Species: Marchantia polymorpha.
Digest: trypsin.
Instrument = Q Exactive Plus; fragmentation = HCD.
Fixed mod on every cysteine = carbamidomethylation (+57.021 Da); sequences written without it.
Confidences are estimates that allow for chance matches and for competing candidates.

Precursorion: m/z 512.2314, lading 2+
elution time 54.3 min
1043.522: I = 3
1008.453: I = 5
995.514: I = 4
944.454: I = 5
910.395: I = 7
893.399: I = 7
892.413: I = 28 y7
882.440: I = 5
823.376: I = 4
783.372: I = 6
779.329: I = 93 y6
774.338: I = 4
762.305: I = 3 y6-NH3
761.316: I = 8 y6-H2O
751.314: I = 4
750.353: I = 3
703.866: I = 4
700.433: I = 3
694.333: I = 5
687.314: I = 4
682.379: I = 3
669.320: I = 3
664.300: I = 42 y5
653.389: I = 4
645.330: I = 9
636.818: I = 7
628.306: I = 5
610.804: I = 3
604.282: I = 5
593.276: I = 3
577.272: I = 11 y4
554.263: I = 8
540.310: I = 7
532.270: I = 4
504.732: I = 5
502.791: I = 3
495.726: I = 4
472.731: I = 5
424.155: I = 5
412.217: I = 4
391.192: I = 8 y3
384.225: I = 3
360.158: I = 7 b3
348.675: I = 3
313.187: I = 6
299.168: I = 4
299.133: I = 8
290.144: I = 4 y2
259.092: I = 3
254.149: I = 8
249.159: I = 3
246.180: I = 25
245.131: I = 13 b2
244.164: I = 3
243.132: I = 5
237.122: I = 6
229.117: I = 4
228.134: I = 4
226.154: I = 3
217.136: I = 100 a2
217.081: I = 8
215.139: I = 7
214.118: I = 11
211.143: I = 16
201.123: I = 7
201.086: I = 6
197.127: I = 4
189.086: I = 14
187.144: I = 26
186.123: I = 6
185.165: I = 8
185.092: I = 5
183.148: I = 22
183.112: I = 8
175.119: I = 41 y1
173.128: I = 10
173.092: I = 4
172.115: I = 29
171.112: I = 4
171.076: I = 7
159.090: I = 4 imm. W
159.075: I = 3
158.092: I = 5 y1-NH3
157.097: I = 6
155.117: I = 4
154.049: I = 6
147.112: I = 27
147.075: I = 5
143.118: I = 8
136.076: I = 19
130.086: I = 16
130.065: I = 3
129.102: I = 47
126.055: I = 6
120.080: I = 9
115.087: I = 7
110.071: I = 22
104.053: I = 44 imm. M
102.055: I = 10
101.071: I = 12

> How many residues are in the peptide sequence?
Peptide length = 8 residues.

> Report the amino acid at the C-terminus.
R, arginine.

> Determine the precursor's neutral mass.
1022.448 Da, which is the difference m/z − 1.00728 multiplied by 2.

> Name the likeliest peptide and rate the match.
MLDSWTDR
Certainty: 0.99

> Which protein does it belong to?
Uncharacterized protein (AXG93_815s1060, A0A176W1T2), residues 830 to 837.

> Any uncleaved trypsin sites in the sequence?
Missed sites: 0.

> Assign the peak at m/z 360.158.
The peak at m/z 360.158 is the ion b3, which here means the first 3 residues (MLD), charge 1+.